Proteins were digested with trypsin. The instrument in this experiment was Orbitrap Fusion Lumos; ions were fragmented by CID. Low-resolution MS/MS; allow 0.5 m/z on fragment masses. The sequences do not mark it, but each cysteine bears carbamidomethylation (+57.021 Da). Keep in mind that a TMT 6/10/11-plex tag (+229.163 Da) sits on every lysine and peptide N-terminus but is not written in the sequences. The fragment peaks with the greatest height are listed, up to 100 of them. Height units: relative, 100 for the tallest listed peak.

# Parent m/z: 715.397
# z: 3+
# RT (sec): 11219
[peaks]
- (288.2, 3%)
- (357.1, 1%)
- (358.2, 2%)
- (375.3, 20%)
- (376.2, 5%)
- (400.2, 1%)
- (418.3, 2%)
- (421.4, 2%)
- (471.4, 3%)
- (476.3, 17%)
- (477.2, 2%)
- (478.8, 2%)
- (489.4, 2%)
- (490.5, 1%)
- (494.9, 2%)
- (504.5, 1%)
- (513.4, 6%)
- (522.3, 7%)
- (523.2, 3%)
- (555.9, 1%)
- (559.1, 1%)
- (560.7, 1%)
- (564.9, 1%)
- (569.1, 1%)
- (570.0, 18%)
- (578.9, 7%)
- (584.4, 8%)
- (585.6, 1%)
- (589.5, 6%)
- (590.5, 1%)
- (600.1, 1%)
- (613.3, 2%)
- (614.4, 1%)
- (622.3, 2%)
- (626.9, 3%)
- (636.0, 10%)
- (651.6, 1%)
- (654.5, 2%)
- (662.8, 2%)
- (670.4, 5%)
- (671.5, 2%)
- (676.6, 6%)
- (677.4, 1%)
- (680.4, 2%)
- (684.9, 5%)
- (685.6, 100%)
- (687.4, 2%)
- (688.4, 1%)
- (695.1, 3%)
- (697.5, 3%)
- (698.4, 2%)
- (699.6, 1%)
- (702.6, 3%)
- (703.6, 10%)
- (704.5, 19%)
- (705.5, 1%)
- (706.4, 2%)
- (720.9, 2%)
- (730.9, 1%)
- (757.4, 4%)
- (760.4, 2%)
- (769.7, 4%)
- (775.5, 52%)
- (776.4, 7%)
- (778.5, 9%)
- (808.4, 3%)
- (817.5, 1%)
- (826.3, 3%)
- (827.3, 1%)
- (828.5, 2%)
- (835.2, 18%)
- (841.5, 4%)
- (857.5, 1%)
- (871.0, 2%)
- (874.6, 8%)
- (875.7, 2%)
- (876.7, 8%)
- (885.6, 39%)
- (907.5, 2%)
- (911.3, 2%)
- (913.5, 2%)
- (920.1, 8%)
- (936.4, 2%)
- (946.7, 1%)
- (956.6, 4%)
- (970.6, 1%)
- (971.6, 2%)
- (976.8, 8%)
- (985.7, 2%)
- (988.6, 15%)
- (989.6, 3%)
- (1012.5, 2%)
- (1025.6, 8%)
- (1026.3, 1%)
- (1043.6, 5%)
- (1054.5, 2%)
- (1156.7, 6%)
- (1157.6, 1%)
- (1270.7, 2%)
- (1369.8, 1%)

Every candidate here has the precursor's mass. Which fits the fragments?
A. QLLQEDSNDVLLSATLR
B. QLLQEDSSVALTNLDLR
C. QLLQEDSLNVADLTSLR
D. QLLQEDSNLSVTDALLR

C

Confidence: very strong, 99%
Matched peaks: {"288.2": "y2", "375.3": "y3", "376.2": "y3 isotope", "471.4": "b2", "476.3": "y4", "477.2": "y4 isotope", "570.0": "b8-H2O++", "578.9": "b8++", "584.4": "b3", "585.6": "b3 isotope", "589.5": "y5", "590.5": "y5 isotope", "626.9": "b9-H2O++", "636.0": "b9++", "676.6": "b10-H2O++", "685.6": "b10++", "687.4": "y6-NH3", "688.4": "y6-NH3 isotope", "704.5": "y6", "705.5": "y6 isotope", "757.4": "y7-H2O", "775.5": "y7", "776.4": "y7 isotope", "778.5": "b12++", "835.2": "b13++", "841.5": "b5", "874.6": "y8", "875.7": "y8 isotope", "885.6": "b14++", "920.1": "b15-H2O++", "956.6": "b6", "971.6": "y9-NH3", "976.8": "b16-H2O++", "988.6": "y9", "989.6": "y9 isotope", "1025.6": "b7-H2O", "1043.6": "b7", "1156.7": "b8", "1157.6": "b8 isotope"}